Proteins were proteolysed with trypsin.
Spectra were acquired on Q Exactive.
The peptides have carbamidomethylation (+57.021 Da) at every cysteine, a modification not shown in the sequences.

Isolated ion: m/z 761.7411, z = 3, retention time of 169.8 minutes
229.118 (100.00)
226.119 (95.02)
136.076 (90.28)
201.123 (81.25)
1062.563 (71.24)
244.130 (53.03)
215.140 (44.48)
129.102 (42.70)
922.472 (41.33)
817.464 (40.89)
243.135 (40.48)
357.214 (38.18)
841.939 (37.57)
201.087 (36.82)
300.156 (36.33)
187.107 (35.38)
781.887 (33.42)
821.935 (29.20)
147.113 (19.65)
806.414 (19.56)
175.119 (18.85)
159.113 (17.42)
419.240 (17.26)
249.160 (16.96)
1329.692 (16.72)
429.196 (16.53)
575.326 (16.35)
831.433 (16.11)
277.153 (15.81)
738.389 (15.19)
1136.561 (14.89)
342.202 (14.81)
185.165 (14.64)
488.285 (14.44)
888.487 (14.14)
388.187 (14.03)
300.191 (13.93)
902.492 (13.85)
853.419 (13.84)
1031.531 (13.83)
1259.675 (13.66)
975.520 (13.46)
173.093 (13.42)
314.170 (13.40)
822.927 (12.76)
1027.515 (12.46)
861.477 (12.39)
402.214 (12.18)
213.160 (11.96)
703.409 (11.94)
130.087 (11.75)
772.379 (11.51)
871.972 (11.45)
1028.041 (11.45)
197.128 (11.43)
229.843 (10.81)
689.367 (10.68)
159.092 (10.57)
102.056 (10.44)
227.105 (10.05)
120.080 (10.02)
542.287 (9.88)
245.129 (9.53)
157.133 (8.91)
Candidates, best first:
1. VEAELVEALANLEAQKEEAVK [99%]
PTMs: none
Theoretical neutral mass: 2282.2006 Da
Precursor error: +0.4 ppm
Explained intensity: 31%
Bond coverage: 11 of 20
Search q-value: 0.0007
Measured neutral mass: 2282.201 Da
Annotated peaks: y1 (147.113); y3++ (159.113); y6 (703.409); y8 (902.492); y9 (1031.531); y12 (1329.692); y15++ (821.935); y19++ (1028.041); b2 (229.118); b3 (300.156); b4 (429.196); b5 (542.287); y1-H2O (129.102); y1-NH3 (130.087); y3-NH3 (300.191); a2 (201.123); internal AEL (314.170); internal ELV (342.202); imm E (102.056)